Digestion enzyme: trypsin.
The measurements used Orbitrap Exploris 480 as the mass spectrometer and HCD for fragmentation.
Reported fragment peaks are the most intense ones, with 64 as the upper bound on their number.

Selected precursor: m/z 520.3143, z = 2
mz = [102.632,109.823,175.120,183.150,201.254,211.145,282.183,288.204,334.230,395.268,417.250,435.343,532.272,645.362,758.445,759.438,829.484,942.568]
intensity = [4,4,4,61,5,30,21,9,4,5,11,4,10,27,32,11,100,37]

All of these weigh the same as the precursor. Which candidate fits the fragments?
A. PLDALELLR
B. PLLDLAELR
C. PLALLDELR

Pick C, PLALLDELR. Counting the matched b and y ions gives 5 for A, 6 for B and 11 for C.

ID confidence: near certain
Ion assignments: 175.12 -> y1+; 183.15 -> a2+; 211.15 -> b2+; 282.18 -> b3+; 288.20 -> y2+; 395.27 -> b4+; 417.25 -> y3+; 532.27 -> y4+; 645.36 -> y5+; 758.45 -> y6+; 829.48 -> y7+; 942.57 -> y8+